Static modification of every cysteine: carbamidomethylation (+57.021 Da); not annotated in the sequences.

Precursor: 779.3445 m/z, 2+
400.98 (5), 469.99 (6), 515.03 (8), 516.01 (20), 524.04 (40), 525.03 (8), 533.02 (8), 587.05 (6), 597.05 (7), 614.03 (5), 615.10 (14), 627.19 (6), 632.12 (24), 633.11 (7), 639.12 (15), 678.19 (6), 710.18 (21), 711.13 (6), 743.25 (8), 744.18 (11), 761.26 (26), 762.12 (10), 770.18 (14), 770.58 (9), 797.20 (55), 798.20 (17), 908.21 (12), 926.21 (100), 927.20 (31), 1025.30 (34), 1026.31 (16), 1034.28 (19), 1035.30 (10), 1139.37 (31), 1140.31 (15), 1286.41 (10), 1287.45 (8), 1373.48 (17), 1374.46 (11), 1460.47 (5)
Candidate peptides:
1. PSSFNVESADGYER, probability 0.99
PTMs: none; Chemical formula: C66H96N18O26; Theoretical neutral mass: 1556.6743 Da; Precursor error: +0.1 ppm; Intensity explained: 95%; Backbone bonds with an ion: 10 of 13; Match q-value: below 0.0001; Order not shown by the fragments: G11-R14
Fragment assignments:
400.98 5 b(4)-H2O
469.99 6 ?
515.03 8 b(5)-H2O
516.01 20 b(5)-NH3
524.04 40 y(4)
525.03 8 y(4)+i
533.02 8 b(5)
587.05 6 ?
597.05 7 ?
614.03 5 b(6)-H2O
615.10 14 b(6)-NH3
627.19 6 ?
632.12 24 b(6)
633.11 7 b(6)+i
639.12 15 y(5)
678.19 6 y(12)-H2O²⁺
710.18 21 y(6)
711.13 6 y(6)+i
743.25 8 b(7)-H2O
744.18 11 b(7)-NH3
761.26 26 b(7)
762.12 10 b(7)+i
770.18 14 precursor-H2O²⁺
770.58 9 ?
797.20 55 y(7)
798.20 17 y(7)+i
908.21 12 y(8)-H2O
926.21 100 y(8)
927.20 31 y(8)+i
1025.30 34 y(9)
1026.31 16 y(9)+i
1034.28 19 b(10)
1035.30 10 b(10)+i
1139.37 31 y(10)
1140.31 15 y(10)+i
1286.41 10 y(11)
1287.45 8 y(11)+i
1373.48 17 y(12)
1374.46 11 y(12)+i
1460.47 5 y(13)

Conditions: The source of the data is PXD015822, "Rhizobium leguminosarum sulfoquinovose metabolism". The analysed material came from Rhizobium cf. leguminosarum. Experimental condition: material: whole cell lysate; treatment: sulfoquinovose. The digesting enzyme was trypsin. Instrument and fragmentation method: LTQ Orbitrap Elite, CID. Fragments were measured at unit resolution, so match them within 0.5 m/z.